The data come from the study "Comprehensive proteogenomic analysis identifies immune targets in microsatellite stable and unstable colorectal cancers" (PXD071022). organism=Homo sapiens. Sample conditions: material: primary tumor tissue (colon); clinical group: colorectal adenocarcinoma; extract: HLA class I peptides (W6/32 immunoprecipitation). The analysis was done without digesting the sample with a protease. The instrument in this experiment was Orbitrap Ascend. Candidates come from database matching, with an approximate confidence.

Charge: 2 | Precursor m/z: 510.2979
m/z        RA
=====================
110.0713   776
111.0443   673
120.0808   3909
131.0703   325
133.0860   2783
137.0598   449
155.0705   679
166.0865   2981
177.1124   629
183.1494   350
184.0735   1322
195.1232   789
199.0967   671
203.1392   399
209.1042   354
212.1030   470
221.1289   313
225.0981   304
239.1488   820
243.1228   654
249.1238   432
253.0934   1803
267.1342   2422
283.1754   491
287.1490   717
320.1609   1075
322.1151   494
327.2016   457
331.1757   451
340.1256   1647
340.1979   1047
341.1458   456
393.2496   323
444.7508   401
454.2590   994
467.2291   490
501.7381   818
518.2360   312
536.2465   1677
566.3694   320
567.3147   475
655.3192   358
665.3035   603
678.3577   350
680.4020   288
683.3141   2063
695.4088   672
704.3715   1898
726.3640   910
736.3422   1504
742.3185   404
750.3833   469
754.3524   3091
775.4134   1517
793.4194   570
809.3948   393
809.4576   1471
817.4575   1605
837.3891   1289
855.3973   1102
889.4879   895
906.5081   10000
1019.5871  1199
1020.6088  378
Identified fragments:
110.0713: immonium H
183.1494: a2
203.1392: y2
340.1979: y3
341.1458: internal PNE
444.7508: b8^2+
566.3694: y5
567.3147: b5
680.4020: b6
695.4088: y6
704.3715: internal PNEIIH
809.4576: y7
817.4575: b7
906.5081: y8
1019.5871: precursor
Proposed peptide: IPNEIIHAL - 99%
Calculated mass: 1018.5811 Da; Matched intensity: 31%; Backbone bonds with an ion: 8 of 8; Precursor neutral mass: 1018.581 Da
Likely co-fragmented peptide: DHSPVFATF (2+), giving y1 166.0865, b2 253.0934, y2 267.1342, b3 340.1256, b5 536.2465, b6 683.3141, b7 754.3524, b8 855.3973